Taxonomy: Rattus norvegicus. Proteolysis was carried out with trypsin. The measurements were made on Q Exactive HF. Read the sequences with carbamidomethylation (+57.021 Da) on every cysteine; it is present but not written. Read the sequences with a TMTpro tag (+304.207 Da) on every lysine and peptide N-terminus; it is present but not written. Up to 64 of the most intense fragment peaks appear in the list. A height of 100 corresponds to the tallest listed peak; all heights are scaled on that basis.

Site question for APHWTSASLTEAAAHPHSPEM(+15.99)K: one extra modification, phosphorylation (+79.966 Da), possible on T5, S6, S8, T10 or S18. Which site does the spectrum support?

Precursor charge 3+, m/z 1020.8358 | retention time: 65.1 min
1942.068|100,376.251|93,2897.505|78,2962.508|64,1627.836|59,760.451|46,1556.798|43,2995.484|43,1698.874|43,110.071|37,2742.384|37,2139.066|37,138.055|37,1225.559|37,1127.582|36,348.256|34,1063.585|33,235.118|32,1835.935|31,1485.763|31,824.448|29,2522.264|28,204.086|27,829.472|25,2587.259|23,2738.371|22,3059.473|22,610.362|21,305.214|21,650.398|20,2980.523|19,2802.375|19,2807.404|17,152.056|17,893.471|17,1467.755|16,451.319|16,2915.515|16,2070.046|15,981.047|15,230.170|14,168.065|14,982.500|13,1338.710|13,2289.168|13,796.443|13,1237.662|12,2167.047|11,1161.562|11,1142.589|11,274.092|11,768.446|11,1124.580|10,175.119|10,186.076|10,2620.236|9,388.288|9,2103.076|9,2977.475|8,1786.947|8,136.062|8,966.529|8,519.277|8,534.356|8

Ion(s) b12 at 1556.798, b13 at 1627.836 and b14 at 1698.874: match for S18, no match for T10. Putting the modification on S18 matches b12 at 1556.798, b13 at 1627.836 and b14 at 1698.874; putting it on S8 does not. A fit to b12 at 1556.798, b13 at 1627.836 and b14 at 1698.874 is obtained with S18 and not with S6. So it is S18: APHWTSASLTEAAAHPHS(+79.97)PEM(+15.99)K.

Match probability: 99%
Fragment ions: Imm-H = 110.071, PH internal = 235.118, whole tag = 305.214, a1 = 348.256, b1 = 376.251, y1 = 451.319, b7-H2O(2+) = 519.277, y2-CH4SO = 534.356, b3 = 610.362, y4-CH4SO = 760.451, a4 = 768.446, b4 = 796.443, y4 = 824.448, y5-H3PO4 = 893.471, b8-H2O = 1124.580, y7-H3PO4 = 1127.582, b8 = 1142.589, y7-CH4SO = 1161.562, y7 = 1225.559, b9-H2O = 1237.662, b10-H2O = 1338.710, b11-H2O = 1467.755, b11 = 1485.763, b12 = 1556.798, b13 = 1627.836, b14 = 1698.874, b15 = 1835.935, b17 = 2070.046, b18-H3PO4 = 2139.066, y21-H3PO4 = 2587.259